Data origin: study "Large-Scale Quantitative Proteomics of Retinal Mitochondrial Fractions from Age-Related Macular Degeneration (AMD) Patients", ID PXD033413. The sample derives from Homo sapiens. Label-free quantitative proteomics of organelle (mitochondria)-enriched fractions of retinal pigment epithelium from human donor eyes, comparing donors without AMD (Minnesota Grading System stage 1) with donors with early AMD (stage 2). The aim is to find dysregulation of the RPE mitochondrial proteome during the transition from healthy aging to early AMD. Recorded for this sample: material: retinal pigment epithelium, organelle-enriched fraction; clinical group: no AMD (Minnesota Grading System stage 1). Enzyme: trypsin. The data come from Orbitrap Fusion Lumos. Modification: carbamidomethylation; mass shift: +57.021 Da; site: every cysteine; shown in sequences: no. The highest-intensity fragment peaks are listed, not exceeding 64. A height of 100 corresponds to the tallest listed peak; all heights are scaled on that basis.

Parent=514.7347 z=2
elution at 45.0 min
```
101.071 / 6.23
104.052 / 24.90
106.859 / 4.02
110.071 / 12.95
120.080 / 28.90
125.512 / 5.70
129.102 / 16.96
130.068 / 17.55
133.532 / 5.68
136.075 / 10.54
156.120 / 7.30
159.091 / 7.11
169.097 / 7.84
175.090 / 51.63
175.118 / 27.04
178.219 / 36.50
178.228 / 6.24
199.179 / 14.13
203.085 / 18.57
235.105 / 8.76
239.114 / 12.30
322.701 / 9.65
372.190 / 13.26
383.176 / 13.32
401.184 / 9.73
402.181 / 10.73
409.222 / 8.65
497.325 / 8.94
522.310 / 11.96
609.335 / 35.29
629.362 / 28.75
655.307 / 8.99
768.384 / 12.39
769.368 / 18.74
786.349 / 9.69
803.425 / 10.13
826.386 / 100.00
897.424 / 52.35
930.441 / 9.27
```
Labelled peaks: y1+ (175.118), y3+ (409.222), y4+ (522.310), y5+ (609.335), y6+ (769.368), y7+ (826.386), y8+ (897.424), b2+ (203.085), a2+ (175.090), immonium M (104.052), immonium F (120.080)
Sequence: MAGCSLSFR (firm)
Intensity explained: 54%
Bond coverage: 7 of 8